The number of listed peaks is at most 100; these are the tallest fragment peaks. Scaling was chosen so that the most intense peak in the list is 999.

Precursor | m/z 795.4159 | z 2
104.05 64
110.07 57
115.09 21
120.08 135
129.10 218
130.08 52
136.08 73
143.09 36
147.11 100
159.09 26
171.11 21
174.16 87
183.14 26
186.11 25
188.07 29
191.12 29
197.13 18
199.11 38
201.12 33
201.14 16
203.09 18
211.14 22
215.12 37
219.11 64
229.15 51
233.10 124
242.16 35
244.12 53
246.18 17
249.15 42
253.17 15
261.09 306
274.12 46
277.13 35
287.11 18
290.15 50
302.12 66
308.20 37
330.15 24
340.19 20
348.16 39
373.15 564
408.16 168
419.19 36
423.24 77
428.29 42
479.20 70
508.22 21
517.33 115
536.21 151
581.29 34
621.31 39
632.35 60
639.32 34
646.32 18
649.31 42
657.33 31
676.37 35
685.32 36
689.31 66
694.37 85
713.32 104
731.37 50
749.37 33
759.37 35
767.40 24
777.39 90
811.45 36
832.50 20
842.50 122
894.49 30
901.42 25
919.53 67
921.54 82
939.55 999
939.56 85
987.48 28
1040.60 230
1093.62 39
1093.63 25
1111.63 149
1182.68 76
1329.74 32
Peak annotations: 147.11 y1 +K, 246.18 y2 +V, 842.50 y8, 939.55 y9 +P, 1040.60 y10 +T, 1111.63 y11 +A, 1182.68 y12 +A, 1329.74 y13 +F, 261.09 b2 +ME, 408.16 b3 +F, 479.20 b4 +A, 129.10 y1-H2O, 921.54 y9-H2O, 1093.62 y11-H2O, 233.10 a2, 191.12 FA-CO internal, 211.14 PI internal, 219.11 FA internal, 290.15 FAA internal, 308.20 PPI internal, 330.15 EFA-H2O internal, 348.16 EFA internal, 419.19 EFAA internal, 104.05 Imm-M, 120.08 Imm-F
Peptide candidates:
1) MEFAATPPIDGTLVK (0.99)
Modified residues: none | Elemental formula: C72H116N16O22S | Precursor mass error: +0.1 ppm | Cleavages seen: 8 of 14 | Precursor neutral mass: 1588.817 Da | Termini: one end was not made by the enzyme

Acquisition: Enzyme used for proteolysis: trypsin.